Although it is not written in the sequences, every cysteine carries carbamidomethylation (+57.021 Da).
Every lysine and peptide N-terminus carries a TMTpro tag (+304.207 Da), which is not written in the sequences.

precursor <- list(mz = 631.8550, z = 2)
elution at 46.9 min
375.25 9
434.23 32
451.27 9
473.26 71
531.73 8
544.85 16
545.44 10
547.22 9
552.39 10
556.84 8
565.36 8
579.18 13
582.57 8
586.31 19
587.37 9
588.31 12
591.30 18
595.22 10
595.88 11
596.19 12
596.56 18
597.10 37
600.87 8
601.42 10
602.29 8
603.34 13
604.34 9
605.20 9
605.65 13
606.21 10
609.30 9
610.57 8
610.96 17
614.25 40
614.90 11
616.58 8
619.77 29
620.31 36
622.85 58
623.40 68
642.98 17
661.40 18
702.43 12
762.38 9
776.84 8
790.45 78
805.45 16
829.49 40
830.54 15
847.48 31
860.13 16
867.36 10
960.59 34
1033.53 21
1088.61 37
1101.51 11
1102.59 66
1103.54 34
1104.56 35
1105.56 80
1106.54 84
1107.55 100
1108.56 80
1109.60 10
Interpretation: ELNEGLQR - firm, 99%
Modifications: only the fixed ones | Elemental formula: C47[13C]7H92N14[15N]2O18 | Intensity explained: 27% | Protein's organism: Streptomyces formicae | Neutral mass: 1261.695 Da
Ion assignments:
473.26	y4
829.49	y7
434.23	b1
547.22	b2
661.40	b3
790.45	b4
847.48	b5
960.59	b6
1088.61	b7
622.85	precursor-H2O²⁺
830.54	y7 M+1

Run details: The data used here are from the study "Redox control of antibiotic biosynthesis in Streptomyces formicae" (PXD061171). The specimen is from Streptomyces formicae. Sample details: material: whole-cell biomass; medium: SFM agar; time: 5 days growth. Digestion of the proteins employed trypsin. Fragment spectra were generated by CID and measured on Orbitrap Eclipse. Fragment masses are of low resolution, good to about 0.5 m/z.